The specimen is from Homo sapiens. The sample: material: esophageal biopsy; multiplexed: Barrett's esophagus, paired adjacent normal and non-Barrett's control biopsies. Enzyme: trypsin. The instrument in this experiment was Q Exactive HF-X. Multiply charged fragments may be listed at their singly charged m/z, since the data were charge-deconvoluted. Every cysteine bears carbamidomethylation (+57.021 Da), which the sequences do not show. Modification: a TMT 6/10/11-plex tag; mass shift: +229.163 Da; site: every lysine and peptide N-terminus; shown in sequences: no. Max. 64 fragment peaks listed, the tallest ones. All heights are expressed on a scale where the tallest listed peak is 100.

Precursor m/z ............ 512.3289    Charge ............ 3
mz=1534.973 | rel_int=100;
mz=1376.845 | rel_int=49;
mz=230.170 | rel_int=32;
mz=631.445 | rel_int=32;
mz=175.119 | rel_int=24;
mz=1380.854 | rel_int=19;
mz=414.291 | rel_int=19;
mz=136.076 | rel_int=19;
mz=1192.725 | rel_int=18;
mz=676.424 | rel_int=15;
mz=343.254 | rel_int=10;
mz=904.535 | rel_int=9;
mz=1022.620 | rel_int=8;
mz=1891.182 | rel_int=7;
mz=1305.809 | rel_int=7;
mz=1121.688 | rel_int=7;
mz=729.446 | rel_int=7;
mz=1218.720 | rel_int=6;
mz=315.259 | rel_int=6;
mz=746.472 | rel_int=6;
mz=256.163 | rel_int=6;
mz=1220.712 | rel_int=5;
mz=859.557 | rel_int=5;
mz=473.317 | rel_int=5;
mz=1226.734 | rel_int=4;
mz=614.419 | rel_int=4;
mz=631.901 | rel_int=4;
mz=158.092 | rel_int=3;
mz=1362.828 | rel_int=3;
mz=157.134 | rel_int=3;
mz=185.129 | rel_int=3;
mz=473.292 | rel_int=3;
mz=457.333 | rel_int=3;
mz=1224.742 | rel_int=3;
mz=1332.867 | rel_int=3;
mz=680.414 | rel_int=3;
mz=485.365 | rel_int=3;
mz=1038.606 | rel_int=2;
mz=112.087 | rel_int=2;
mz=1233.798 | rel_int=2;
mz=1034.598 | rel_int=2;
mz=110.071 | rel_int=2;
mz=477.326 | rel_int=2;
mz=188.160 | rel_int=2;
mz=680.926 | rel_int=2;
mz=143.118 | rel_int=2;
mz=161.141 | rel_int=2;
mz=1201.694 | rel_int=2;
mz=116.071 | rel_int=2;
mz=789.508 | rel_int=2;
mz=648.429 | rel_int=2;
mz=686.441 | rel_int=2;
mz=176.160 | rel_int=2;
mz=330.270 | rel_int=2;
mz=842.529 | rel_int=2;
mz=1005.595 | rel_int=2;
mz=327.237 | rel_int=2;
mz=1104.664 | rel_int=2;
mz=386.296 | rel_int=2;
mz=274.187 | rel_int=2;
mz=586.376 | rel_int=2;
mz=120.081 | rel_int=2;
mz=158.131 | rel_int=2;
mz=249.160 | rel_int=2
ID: LAVYIDKVR, secure
Modified residues: only the fixed ones
Elemental formula: C66[13C]8H125N15[15N]2O17
Mass error: +0.0 ppm
Matched intensity: 68%
Backbone bonds with an ion: 8 of 8
Protein: Lamin-B1 (LMNB1, P20700)
Protein positions: 43-51
Protein's organism: Homo sapiens
Interpreted peaks: 112.087 imm R-NH3, 136.076 imm Y, 158.092 y1-NH3, 175.119 y1, 230.170 cleaved tag, 274.187 y2, 315.259 a1, 343.254 b1, 386.296 a2, 414.291 b2, 457.333 internal KV, 473.292 internal DK, 485.365 a3, 586.376 internal IDK, 614.419 y3-NH3, 631.445 y3, 648.429 a4, 676.424 b4, 729.446 y4-NH3, 746.472 y4, 789.508 b5, 842.529 y5-NH3, 859.557 y5, 904.535 b6, 1005.595 y6-NH3, 1022.620 y6, 1104.664 y7-NH3, 1121.688 y7, 1192.725 y8, 1534.973 precursor